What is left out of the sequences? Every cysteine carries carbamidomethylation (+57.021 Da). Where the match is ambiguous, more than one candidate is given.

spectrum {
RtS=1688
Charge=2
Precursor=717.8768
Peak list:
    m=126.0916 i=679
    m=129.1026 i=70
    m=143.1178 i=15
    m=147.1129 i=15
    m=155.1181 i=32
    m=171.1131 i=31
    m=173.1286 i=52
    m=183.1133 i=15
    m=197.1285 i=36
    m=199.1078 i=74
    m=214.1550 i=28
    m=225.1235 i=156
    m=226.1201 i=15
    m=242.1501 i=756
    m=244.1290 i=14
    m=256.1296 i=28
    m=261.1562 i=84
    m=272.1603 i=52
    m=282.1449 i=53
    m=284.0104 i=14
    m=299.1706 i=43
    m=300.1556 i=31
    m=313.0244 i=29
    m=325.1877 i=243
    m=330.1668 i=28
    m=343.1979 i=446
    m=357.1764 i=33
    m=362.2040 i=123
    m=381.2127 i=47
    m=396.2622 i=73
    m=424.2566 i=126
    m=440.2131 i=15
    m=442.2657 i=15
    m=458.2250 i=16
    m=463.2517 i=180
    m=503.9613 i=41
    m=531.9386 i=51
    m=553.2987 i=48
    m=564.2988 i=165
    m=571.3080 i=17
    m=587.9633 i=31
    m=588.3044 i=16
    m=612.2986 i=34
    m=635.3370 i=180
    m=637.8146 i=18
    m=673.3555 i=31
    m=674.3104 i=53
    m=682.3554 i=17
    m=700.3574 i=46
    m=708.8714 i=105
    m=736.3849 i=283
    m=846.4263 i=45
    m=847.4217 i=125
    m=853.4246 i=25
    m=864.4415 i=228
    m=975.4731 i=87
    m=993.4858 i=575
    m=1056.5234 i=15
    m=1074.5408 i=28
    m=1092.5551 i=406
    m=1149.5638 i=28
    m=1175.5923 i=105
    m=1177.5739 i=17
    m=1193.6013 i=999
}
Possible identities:
- (+42.01)-AKTVEQTATTTNK [about even, 50%]
- AK(+42.01)TVEQTATTTNK [about even, 45%]
Taxon: Homo sapiens
Observed mass: 1433.739 Da
Marked peaks, assuming the first: y1-H2O (129.10), y1 (147.11), a2 (214.16), b2-NH3 (225.12), b2 (242.15), y2-NH3 (244.13), y2 (261.16), b3-H2O (325.19), internal TVE (330.17), b3 (343.20), internal VEQ (357.18), y3 (362.20), b4-H2O (424.26), b4 (442.27), internal TVEQ (458.23), y4 (463.25), b5-H2O (553.30), y5 (564.30), b5 (571.31), y11-H2O(2+) (588.30), y6 (635.34), precursor-H2O(2+) (708.87), y7 (736.38), y8-H2O (846.43), y8-NH3 (847.42), y8 (864.44), y9-H2O (975.47), y9 (993.49), b10-NH3 (1056.52), y10-H2O (1074.54), y10 (1092.56), y11-H2O (1175.59), y11 (1193.60)

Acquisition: Origin (species): Homo sapiens. Digestion was done with trypsin. The experiment used HCD for fragmentation.